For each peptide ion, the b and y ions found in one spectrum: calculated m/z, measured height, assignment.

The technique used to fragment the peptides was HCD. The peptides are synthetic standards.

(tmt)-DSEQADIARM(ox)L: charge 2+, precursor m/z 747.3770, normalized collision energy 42
132.102 -- 20 [y1]
279.137 -- 10 [y2]
345.197 -- 310 [b1]
432.229 -- 130 [b2]
506.276 -- 10 [y4]
561.272 -- 300 [b3]
608.312 -- 170 [b9^2+]
619.360 -- 30 [y5]
689.330 -- 280 [b4]
760.367 -- 120 [b5]
875.394 -- 999 [b6]
988.478 -- 140 [b7]
1059.516 -- 120 [b8]

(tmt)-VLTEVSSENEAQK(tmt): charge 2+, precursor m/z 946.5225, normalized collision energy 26
329.239 -- 909 [b1]
376.276 -- 579 [y1]
442.323 -- 689 [b2]
504.334 -- 300 [y2]
543.370 -- 390 [b3]
575.371 -- 460 [y3]
672.413 -- 759 [b4]
704.414 -- 140 [y4]
771.481 -- 759 [b5]
782.407 -- 50 [y12^2+]
818.457 -- 410 [y5]
858.513 -- 310 [b6]
1034.532 -- 440 [y7]
1074.588 -- 210 [b8]
1121.564 -- 999 [y8]
1188.631 -- 100 [b9]
1220.632 -- 509 [y9]
1317.674 -- 280 [b10]
1349.675 -- 310 [y10]
1388.711 -- 230 [b11]
1450.722 -- 549 [y11]
1516.769 -- 240 [b12]
1563.806 -- 639 [y12]

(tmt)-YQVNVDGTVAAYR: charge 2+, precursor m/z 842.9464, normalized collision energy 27
175.119 -- 250 [y1]
393.234 -- 250 [b1]
521.292 -- 500 [b2]
737.394 -- 999 [y7]
948.499 -- 749 [b6]
1065.532 -- 250 [y10]

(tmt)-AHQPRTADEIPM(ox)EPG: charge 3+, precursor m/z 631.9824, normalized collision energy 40
173.092 -- 729 [y2]
283.666 -- 10 [b3^2+]
301.207 -- 70 [b1]
410.243 -- 10 [b5^2+]
438.266 -- 70 [b2]
496.285 -- 20 [b7^2+]
546.223 -- 30 [y5]
553.799 -- 819 [b8^2+]
566.325 -- 100 [b3]
618.320 -- 999 [b9^2+]
674.862 -- 270 [b10^2+]
723.389 -- 90 [b11^2+]
796.906 -- 20 [b12^2+]
1106.590 -- 60 [b8]
1235.633 -- 80 [b9]
1348.717 -- 30 [b10]